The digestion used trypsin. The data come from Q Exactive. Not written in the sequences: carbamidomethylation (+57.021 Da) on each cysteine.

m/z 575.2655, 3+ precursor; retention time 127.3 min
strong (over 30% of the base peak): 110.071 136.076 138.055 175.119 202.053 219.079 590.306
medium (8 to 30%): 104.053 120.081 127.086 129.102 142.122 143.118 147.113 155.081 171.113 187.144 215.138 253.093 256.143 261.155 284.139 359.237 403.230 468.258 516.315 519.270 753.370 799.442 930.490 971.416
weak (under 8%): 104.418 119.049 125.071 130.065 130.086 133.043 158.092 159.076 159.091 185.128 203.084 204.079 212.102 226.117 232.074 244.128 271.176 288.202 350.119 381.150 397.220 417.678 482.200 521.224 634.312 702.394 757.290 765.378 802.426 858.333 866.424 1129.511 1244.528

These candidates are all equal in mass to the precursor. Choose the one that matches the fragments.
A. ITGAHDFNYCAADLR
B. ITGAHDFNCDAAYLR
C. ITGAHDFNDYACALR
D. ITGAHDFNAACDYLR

The answer is C, ITGAHDFNDYACALR.

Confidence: very high
Fragment assignments: 175.119 -> y1, 288.202 -> y2, 359.237 -> y3, 519.270 -> y4, 590.306 -> y5, 753.370 -> y6, 1129.511 -> y9, 1244.528 -> y10, 215.138 -> b2, 971.416 -> b9, 158.092 -> y1-NH3, 271.176 -> y2-NH3, 187.144 -> a2, 381.150 -> GAHD internal, 110.071 -> imm(H), 120.081 -> imm(F), 133.043 -> imm(C(cam)), 136.076 -> imm(Y)
Likely interfering peptide: AM[+15.9949]MPWIAANK/2 at m/z 574.78, with 147.113 -> y1, 219.079 -> b2, 261.155 -> y2, 350.119 -> b3, 403.230 -> y4, 516.315 -> y5, 702.394 -> y6, 799.442 -> y7, 930.490 -> y8